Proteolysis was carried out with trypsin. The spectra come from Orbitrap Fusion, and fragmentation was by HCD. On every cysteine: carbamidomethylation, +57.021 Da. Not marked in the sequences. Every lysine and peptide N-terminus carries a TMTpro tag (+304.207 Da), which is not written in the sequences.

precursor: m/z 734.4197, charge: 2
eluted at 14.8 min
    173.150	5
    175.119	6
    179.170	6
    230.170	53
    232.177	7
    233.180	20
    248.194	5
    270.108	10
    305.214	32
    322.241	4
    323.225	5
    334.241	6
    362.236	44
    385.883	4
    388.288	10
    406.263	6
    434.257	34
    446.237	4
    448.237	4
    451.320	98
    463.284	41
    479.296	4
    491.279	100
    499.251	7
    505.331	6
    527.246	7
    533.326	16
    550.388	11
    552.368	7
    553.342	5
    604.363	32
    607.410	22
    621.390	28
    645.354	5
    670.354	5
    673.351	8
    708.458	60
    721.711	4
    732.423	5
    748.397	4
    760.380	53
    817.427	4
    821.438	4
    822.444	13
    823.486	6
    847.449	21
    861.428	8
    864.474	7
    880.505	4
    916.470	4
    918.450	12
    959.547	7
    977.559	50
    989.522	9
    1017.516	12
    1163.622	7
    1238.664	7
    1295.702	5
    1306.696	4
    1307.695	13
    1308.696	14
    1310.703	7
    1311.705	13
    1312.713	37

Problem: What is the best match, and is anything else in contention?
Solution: GEPGDTGVK, near certain, 99%

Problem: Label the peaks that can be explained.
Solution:
270.108: int(PGD)
305.214: whole tag
334.241: a1
362.236: b1
451.320: y1
463.284: a2
491.279: b2
527.246: int(PGDTGV)
550.388: y2
607.410: y3
645.354: b4
708.458: y4
760.380: b5
823.486: y5
861.428: b6
880.505: y6
918.450: b7
959.547: y7-H2O
977.559: y7
989.522: a8
1017.516: b8

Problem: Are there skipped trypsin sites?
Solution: Zero missed sites.

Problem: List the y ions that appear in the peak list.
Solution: y1, y2, y3, y4, y5, y6 and y7.

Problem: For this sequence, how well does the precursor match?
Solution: From the calculated m/z, 734.4186, an error of +1.5 ppm follows.